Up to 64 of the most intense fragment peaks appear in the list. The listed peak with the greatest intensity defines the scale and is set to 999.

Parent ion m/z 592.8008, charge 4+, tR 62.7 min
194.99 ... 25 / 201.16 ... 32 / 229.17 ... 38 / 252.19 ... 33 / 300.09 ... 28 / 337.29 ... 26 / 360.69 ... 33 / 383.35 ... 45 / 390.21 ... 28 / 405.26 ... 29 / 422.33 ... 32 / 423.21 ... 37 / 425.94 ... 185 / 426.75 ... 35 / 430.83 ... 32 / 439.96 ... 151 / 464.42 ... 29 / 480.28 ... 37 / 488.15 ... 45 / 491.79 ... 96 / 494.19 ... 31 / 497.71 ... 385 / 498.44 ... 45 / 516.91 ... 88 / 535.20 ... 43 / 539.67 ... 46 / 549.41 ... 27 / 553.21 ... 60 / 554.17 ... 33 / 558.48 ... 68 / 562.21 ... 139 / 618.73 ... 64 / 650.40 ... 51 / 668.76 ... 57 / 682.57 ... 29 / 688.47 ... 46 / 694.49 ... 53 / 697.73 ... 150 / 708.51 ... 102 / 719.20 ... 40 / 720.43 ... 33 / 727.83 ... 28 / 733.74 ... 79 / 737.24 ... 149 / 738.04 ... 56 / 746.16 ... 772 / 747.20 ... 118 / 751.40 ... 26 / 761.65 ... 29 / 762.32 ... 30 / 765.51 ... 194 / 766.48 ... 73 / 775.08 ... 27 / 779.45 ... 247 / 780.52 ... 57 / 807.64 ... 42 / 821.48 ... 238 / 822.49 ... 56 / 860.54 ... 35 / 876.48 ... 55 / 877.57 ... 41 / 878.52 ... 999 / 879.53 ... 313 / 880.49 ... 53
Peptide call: [Carbamidomethyl]-AVGHLDDLPGTLSDLSDLHAHK
Probability correct: 0.55
Close rivals: AVGH[Carbamidomethyl]LDDLPGTLSDLSDLHAHK (prob. 0.20)
Localization is not certain.
Observed mass: 2367.174 Da
Ions assigned, assuming the first:
m/z 562.21: y10 2+
m/z 697.73: y13 2+
m/z 746.16: y14 2+
m/z 497.71: y14 3+
m/z 422.33: b4
m/z 650.40: b6
m/z 765.51: b7
m/z 878.52: b8
m/z 439.96: b8 2+
m/z 516.91: b10 2+
m/z 766.48: b7 iso1
m/z 879.53: b8 iso1

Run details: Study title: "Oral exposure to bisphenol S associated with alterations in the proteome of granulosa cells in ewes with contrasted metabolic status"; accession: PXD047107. Sample species: Ovis aries. Experimental condition: strain: Ile-de-France; material: granulosa cells from preovulatory follicles; fraction: gel band 4. Proteins were subjected to digestion with trypsin. Instrument: LTQ Orbitrap Velos. Fragments were measured at unit resolution, so match them within 0.5 m/z.